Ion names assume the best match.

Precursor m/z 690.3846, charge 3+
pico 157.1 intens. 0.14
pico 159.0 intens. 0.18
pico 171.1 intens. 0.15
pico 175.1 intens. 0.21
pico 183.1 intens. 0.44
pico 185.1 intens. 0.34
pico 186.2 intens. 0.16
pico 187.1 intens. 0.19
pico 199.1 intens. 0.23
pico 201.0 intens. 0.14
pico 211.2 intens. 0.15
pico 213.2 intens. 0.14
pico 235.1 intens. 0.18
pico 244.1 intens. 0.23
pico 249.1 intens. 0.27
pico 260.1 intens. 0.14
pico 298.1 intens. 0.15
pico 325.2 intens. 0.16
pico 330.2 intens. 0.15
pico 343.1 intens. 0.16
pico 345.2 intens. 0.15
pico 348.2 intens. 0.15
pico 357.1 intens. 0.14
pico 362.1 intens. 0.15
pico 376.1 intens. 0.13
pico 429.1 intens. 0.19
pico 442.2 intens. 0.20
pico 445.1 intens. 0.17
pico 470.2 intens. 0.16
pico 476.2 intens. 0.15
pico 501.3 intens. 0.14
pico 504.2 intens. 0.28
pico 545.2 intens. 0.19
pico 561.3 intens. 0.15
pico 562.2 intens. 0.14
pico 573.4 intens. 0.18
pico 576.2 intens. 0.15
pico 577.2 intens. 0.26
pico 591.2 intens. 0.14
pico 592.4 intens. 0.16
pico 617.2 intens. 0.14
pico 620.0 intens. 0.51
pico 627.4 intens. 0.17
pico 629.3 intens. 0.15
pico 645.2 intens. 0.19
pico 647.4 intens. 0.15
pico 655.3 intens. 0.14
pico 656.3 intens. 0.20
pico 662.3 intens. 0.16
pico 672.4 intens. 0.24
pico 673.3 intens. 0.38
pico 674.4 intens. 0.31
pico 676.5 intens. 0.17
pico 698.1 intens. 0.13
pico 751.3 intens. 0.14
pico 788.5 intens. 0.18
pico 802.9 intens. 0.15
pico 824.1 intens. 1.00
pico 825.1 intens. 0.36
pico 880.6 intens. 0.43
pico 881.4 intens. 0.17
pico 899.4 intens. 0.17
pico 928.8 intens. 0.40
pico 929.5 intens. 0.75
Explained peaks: -
Peptide call: not identified
Neutral mass: 2068.132 Da

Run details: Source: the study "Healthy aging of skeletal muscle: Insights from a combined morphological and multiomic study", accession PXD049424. The biological material was derived from Homo sapiens. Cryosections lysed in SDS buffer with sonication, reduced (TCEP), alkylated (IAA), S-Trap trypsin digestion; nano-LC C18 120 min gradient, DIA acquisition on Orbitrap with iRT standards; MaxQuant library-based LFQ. Sample conditions: material: skeletal muscle biopsy; clinical group: healthy (no neuromuscular disorder); extract: whole tissue protein lysate, tryptic digest. Proteolysis: trypsin. The instrument in this experiment was Orbitrap Fusion Lumos; ions were fragmented by HCD. Expect fragment mass errors of up to 0.5 m/z.